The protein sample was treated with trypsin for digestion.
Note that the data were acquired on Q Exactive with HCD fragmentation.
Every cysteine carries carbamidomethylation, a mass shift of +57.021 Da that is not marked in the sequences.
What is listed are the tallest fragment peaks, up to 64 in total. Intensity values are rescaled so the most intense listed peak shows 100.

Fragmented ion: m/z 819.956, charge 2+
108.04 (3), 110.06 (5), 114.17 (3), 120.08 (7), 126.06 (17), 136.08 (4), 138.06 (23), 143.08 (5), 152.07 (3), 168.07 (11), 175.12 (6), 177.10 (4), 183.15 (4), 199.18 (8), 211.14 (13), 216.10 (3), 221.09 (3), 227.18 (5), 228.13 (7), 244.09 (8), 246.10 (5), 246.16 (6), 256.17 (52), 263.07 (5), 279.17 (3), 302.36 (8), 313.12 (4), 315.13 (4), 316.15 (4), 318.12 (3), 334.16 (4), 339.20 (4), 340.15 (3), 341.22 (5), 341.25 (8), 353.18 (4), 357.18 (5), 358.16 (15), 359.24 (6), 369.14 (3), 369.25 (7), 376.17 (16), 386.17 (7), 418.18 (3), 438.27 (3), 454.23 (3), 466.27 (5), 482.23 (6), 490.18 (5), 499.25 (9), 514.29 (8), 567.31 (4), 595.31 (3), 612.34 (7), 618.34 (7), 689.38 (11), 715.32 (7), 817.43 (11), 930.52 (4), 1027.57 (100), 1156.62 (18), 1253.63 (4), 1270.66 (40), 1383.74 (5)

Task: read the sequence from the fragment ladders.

A neutral mass of 1637.897 Da follows from the precursor at m/z 819.956 with charge 2+.

y ions in order from the C-terminus, measured from water plus a proton (19.018):
y1 175.12: +156.10 = R
y2 246.16: +71.04 = A
y3 359.24: +113.08 = L/I
y5 618.34: +259.10 = a gap (could be C(+57.02) + V, or M + Q, in either order)
y6 689.38: +71.04 = A
y7 817.43: +128.05 = Q
y8 930.52: +113.09 = L/I
y9 1027.57: +97.05 = P
y10 1156.62: +129.05 = E
y11 1270.66: +114.04 = N
y12 1383.74: +113.08 = L/I
Whole peptide (MH+) minus the last y ion: 255.16 = a gap (could be R + V, in either order)

b ladder (N-terminus first), start = proton (1.007):
b2 143.08: +142.07 = maybe A + A
b3 256.17: +113.09 = L/I
b4 369.25: +113.08 = L/I
b6 612.34: +243.09 = a gap (could be D + Q, or E + N, or G + W, in either order)

Combined: (142.07 Da)LLNEPLQA(259.10 Da)LAR. These steps give only the mass of each gap. Each L may be isoleucine.

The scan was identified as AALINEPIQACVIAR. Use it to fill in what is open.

AA weighs 142.074, for the gap of 142.07.
C(cam)V weighs 259.099, for the gap of 259.10.
The whole peptide comes to 1637.892 Da, against 1637.897 measured.

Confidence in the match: 0.99
Marked peaks:
y1	175.12
y2	246.16
y3	359.24
y5	618.34
y6	689.38
y7	817.43
y8	930.52
y9	1027.57
y9 2+	514.29
y10	1156.62
y11	1270.66
y12	1383.74
b2	143.08
b3	256.17
b4	369.25
b6	612.34
y11-NH3	1253.63
b5-NH3	466.27
b6-NH3	595.31
a4	341.25
internal PI-CO	183.15
internal LI-CO	199.18
internal PI	211.14
internal NE-CO	216.10
internal LI	227.18
internal IN	228.13
internal NE	244.09
internal PIQ	339.20
internal LIN	341.22
internal INE	357.18
internal INEP	454.23